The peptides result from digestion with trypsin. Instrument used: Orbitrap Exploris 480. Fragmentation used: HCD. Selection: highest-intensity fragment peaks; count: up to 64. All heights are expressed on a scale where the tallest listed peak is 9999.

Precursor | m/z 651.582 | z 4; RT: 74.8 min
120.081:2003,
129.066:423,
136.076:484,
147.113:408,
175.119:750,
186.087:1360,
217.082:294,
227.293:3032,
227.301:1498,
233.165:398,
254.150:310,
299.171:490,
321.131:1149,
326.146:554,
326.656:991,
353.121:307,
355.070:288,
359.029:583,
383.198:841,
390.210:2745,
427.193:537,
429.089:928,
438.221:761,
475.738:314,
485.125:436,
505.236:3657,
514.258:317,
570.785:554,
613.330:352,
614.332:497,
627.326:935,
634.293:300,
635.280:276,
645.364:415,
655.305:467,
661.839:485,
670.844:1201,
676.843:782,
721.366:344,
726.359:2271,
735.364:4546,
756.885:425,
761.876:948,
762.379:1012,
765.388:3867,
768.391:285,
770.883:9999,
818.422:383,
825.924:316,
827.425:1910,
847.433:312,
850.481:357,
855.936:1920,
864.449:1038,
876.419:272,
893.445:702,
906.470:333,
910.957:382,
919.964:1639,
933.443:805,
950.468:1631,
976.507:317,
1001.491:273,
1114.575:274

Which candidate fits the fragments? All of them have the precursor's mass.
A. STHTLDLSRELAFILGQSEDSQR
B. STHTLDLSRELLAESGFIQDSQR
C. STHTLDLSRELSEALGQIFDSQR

Answer: C, STHTLDLSRELSEALGQIFDSQR. Matched b and y ion counts: 9 for A, 14 for B and 23 for C.

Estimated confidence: 0.99
Peak labels: imm. F at 120.081; y1 at 175.119; internal-GQ at 186.087; internal-SE at 217.082; internal-LGQ at 299.171; b3 at 326.146; y5(2+) at 326.656; y6(2+) at 383.198; y3 at 390.210; b4 at 427.193; y7-H2O(2+) at 438.221; y8(2+) at 475.738; y4 at 505.236; b14(3+) at 514.258; b10(2+) at 570.785; b11(2+) at 627.326; y5-H2O at 634.293; y5-NH3 at 635.280; b6 at 655.305; b12-H2O(2+) at 661.839; b12(2+) at 670.844; b13-H2O(2+) at 726.359; b13(2+) at 735.364; b14-H2O(2+) at 761.876; b14-H2O(2+) 13C at 762.379; y6 at 765.388; b7 at 768.391; b14(2+) at 770.883; b15-H2O(2+) at 818.422; b15(2+) at 827.425; b16(2+) at 855.936; y7-NH3 at 876.419; y7 at 893.445; b17-H2O(2+) at 910.957; b17(2+) at 919.964; y8-NH3 at 933.443; y8 at 950.468; b18(2+) at 976.507